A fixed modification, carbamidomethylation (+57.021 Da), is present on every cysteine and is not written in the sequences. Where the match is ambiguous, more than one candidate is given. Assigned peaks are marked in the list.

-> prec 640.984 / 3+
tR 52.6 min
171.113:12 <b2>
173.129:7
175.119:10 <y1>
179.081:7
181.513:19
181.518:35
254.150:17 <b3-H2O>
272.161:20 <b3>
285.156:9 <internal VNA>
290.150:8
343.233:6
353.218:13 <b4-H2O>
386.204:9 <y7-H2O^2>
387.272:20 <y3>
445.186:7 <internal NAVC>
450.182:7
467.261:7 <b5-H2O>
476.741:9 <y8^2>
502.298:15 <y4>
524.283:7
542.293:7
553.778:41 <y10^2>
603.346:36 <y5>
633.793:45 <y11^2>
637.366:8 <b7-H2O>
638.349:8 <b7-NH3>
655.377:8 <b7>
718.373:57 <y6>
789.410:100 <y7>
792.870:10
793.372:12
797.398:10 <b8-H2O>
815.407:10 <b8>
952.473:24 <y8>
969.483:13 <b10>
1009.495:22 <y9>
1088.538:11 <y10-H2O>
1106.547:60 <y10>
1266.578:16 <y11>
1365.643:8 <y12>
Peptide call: GITVNAVCPGYADTDLVR (0.90)
Theoretical neutral mass: 1919.9411 Da | Neutral mass: 1919.930 Da | Order not shown by the fragments: G1-I2, V4-A6, L16-V17

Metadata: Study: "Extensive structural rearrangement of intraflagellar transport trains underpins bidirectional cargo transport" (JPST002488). The sample was prepared from Chlamydomonas reinhardtii. Conditions of this sample: strain: CC-4422 (dhc1b-3, mt+); genotype: dhc1b-3 temperature-sensitive dynein-2 heavy chain mutant; material: cilia; treatment: 34 °C for 10 hours, in situ DSSO cross-linking; medium: Tris-acetate-phosphate (TAP); extract: DSSO cross-linked peptides, size exclusion chromatography fraction; fraction: SEC C4. enzyme=trypsin. Recorded on Orbitrap Eclipse.